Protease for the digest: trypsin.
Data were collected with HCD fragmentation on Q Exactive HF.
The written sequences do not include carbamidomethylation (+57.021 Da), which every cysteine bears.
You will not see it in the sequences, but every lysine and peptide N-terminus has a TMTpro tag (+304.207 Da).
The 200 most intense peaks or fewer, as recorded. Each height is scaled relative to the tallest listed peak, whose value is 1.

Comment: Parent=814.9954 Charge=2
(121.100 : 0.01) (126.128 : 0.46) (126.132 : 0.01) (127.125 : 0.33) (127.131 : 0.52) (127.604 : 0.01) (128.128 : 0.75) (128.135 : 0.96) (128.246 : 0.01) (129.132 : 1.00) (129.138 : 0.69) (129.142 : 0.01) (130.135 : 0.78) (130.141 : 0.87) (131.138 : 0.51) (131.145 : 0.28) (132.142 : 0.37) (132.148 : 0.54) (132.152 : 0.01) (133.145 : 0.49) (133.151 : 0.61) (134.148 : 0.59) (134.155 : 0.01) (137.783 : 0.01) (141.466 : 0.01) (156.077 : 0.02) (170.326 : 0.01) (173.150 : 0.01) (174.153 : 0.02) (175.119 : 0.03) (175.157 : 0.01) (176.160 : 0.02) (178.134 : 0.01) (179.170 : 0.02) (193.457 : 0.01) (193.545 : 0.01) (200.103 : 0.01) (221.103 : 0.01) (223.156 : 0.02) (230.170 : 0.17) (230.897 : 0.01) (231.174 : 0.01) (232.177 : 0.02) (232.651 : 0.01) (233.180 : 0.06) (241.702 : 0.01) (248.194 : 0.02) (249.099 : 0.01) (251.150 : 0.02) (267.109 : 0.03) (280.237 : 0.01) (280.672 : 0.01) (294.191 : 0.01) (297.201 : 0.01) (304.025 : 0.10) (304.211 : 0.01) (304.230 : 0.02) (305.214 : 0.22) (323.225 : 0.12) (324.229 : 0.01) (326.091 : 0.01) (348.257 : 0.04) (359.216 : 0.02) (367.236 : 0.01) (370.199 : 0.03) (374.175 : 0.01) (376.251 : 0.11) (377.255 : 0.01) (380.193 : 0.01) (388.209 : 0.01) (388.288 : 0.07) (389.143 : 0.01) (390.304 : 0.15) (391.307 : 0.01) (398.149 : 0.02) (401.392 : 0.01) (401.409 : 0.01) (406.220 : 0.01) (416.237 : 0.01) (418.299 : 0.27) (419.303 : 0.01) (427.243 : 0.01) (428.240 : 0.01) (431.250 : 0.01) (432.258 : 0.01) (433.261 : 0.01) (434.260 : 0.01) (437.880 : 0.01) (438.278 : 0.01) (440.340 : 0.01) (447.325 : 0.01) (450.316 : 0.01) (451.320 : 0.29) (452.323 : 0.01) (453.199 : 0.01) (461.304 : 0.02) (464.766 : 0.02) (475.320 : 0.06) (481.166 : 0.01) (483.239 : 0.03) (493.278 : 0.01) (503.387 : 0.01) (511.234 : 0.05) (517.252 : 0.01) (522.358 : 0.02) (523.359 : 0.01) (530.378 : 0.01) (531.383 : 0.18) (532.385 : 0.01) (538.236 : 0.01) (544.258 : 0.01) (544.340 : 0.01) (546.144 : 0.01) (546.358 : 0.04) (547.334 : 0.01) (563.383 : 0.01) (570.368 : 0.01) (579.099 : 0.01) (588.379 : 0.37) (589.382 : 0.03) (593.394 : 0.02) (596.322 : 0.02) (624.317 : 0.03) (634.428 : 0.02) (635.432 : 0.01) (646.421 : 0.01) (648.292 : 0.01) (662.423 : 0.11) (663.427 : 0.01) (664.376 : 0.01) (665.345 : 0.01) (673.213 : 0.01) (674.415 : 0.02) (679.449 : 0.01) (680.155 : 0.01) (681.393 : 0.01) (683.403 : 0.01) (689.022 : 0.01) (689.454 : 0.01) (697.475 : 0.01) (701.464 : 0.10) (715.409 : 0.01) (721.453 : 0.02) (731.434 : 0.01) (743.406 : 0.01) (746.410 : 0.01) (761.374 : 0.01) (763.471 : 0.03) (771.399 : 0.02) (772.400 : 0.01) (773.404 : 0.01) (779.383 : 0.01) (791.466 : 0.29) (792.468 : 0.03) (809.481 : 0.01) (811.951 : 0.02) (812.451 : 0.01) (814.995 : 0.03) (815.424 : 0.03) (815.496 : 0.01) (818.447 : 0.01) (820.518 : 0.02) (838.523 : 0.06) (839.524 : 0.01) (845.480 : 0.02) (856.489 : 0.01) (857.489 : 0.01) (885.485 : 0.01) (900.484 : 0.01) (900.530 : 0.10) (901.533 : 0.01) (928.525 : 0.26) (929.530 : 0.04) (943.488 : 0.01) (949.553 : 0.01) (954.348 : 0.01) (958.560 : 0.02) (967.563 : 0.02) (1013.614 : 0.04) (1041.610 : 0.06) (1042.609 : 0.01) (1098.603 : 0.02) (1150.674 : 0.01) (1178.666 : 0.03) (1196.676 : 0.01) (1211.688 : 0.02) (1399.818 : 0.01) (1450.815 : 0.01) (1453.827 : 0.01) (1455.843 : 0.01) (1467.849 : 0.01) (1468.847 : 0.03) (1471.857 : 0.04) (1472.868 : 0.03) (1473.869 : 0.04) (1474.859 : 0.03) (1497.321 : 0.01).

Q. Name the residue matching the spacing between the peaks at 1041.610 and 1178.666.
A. The spacing of 137.056 matches histidine (H), whose residue mass is 137.059.

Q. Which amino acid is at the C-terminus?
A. Lysine (K).

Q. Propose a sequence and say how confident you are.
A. ILMEHIHK, 0.99

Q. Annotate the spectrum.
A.
- reporter ion, 129.13
- reporter ion, 128.14
- reporter ion, 130.14
- reporter ion, 130.14
- reporter ion, 128.13
- reporter ion, 129.14
- reporter ion, 133.15
- reporter ion, 134.15
- reporter ion, 132.15
- reporter ion, 127.13
- reporter ion, 131.14
- reporter ion, 133.15
- reporter ion, 126.13
- y_2, 588.38
- reporter ion, 132.14
- reporter ion, 127.13
- y_1, 451.32
- b_4, 791.47
- reporter ion, 131.15
- b_1, 418.30
- b_5, 928.53
- intact tag, 305.21
- b_2, 531.38
- a_1, 390.30
- b_3, 662.42
- a_5, 900.53
- y_3, 701.46
- b_6, 1041.61
- y_4, 838.52
- int. LMEH, 511.23
- b_5 isotope, 929.53
- a_6, 1013.61
- a_4, 763.47
- b_7, 1178.67
- p++, 815.00
- b_4 isotope, 792.47
- int. EH, 267.11
- y_2 isotope, 589.38
- y_7, 1211.69
- int. HI-CO, 223.16
- b_5++, 464.77
- int. MEH, 398.15
- int. HI, 251.15
- y_5, 967.56
- y_6, 1098.60
- a_3, 634.43
- y_1 isotope, 452.32
- y_2-H2O, 570.37
- int. EHI, 380.19
- a_5 isotope, 901.53
- b_6 isotope, 1042.61
- b_1 isotope, 419.30
- b_3 isotope, 663.43
- y_4 isotope, 839.52
- p++ isotope, 815.50
- reporter ion, 129.14
- a_2, 503.39
- int. EHIH, 517.25
- b_2 isotope, 532.39
- a_7, 1150.67
- reporter ion, 126.13
- reporter ion, 132.15
- int. EH-H2O, 249.10
- a_1 isotope, 391.31
- reporter ion, 134.16
- y_5-H2O, 949.55
- a_3 isotope, 635.43
- int. LME, 374.18
- int. HIH, 388.21

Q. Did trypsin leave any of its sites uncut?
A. No missed sites.

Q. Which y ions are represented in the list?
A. y1, y2, y3, y4, y5, y6 and y7.